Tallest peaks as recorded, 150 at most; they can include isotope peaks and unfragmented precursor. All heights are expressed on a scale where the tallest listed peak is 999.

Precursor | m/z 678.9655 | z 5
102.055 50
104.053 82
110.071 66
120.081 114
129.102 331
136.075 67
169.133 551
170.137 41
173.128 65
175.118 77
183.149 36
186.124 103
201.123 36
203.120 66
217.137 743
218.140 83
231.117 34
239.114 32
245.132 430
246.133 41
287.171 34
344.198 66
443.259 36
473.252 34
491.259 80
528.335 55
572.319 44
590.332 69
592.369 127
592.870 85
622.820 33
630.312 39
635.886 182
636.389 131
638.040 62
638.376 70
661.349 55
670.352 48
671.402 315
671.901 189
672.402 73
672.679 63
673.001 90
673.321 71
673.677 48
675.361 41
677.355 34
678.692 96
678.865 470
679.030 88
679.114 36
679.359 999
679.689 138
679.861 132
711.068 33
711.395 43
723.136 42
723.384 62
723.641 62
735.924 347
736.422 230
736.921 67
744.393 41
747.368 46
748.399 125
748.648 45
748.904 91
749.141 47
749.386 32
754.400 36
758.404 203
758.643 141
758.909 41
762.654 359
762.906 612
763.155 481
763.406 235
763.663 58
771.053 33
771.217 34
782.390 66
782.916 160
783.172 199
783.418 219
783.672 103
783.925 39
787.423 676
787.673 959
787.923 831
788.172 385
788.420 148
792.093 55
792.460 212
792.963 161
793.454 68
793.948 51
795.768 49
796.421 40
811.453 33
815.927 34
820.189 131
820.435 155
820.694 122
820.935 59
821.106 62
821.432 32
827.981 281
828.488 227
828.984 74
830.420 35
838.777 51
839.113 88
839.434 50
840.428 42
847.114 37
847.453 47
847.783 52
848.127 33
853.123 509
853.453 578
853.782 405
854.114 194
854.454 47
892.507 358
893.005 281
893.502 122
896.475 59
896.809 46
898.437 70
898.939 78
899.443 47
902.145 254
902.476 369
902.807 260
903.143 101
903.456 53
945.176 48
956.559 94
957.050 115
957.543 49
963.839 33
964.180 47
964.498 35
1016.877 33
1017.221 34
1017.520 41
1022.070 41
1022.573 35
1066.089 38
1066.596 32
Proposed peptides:
#1 LMVGTGKFPSNESMKEALEASGAQIVTVALRR	99%
Chemical formula: C146H248N42O46S2; Bond coverage: 16 of 31; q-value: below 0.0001; From protein: Thiazole synthase (thiG, B2UQ18); Protein positions: 17-48; Precursor neutral mass: 3389.791 Da; Residues whose order the peaks leave open: L1-M2, G4-T5, G6-K7, P9-S13, G22-A23, Q24-R31
Ion assignments: 102.055 (immonium E), 104.053 (immonium M), 120.081 (immonium F), 175.118 (y1), 217.137 (a2), 218.140 (a2 isotope), 245.132 (b2), 246.133 (b2 isotope), 287.171 (TGK internal), 344.198 (b3), 528.335 (y9++), 592.369 (y11++), 592.870 (y11++ isotope), 635.886 (y12++), 636.389 (y12++ isotope), 638.040 (y18+++), 638.376 (y18+++ isotope), 670.352 (b7-NH3), 671.402 (y13++), 671.901 (y13++ isotope), 672.402 (y13++ 2nd isotope), 675.361 (p-H2O^5), 735.924 (y14++), 736.422 (y14++ isotope), 736.921 (y14++ 2nd isotope), 792.460 (y15++), 792.963 (y15++ isotope), 827.981 (y16++), 828.488 (y16++ isotope), 828.984 (y16++ 2nd isotope), 853.123 (y24+++), 853.453 (y24+++ isotope), 853.782 (y24+++ 2nd isotope), 854.114 (y24+++ 3rd isotope), 892.507 (y17++), 893.005 (y17++ isotope), 893.502 (y17++ 2nd isotope), 902.145 (y25+++), 902.476 (y25+++ isotope), 902.807 (y25+++ 2nd isotope), 903.143 (y25+++ 3rd isotope), 956.559 (y18++), 963.839 (y27+++), 964.180 (y27+++ isotope), 1022.070 (y19++), 1022.573 (y19++ isotope)

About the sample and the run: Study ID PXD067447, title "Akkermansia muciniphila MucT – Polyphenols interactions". The analysed material came from Akkermansia muciniphila ATCC BAA-835. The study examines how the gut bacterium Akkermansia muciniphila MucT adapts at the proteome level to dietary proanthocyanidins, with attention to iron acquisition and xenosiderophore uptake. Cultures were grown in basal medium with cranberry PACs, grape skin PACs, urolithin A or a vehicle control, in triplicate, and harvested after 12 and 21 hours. Sample details: strain: MucT (ATCC BAA-835); material: cells; medium: basal medium; treatment: vehicle control; time: 21 h. The digesting enzyme was trypsin. The peptide ions were fragmented by HCD; the mass spectrometer was Orbitrap Exploris 480.